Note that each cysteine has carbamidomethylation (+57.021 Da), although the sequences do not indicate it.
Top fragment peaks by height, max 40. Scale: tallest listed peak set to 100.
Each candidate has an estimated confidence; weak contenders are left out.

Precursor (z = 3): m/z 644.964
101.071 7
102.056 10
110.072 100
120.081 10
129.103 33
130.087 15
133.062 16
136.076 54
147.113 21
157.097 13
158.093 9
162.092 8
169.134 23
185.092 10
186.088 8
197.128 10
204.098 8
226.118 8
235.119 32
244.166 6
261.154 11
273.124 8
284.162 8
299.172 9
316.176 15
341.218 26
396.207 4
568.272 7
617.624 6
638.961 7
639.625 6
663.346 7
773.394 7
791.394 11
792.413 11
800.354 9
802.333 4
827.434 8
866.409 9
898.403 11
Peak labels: 147.11 y(1) | 261.15 y(2) | 568.27 y(5) | 800.35 y(13)++ | 898.40 y(15)++ | 235.12 b(2) | 663.35 b(6) | 791.39 b(7) | 396.21 b(7)++ | 129.10 y(1)-H2O | 130.09 y(1)-NH3 | 204.10 y(3)-NH3++ | 802.33 y(7)-CH4SO | 866.41 y(15)-CH4SO++ | 316.18 b(3)-H2O | 773.39 b(7)-H2O | 638.96 prec-H2O+++ | 169.13 internal-PV-CO | 197.13 internal-PV | 284.16 internal-PVS | 101.07 imm Q | 102.06 imm E | 110.07 imm H | 136.08 imm Y
First choice: HPVSLEQYLM[+15.9949]EGSYNK + a sodium ion in place of a proton (+21.982 Da) (site open)
How sure: high, 90%
From protein: 26S proteasome non-ATPase regulatory subunit 8 (PSMD8, P48556)
Location: 228-243
Organism: Homo sapiens

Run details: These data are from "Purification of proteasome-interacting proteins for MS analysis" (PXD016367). Species sampled: Homo sapiens. Sample conditions: strain: HCT116; material: cells; genotype: PSMD6-EGFP-3xFLAG knock-in (homozygous); treatment: formaldehyde cross-linking 0.2%; extract: anti-FLAG pull-down, FLAG peptide elution. The proteins had been digested by trypsin. Setup: Q Exactive, HCD.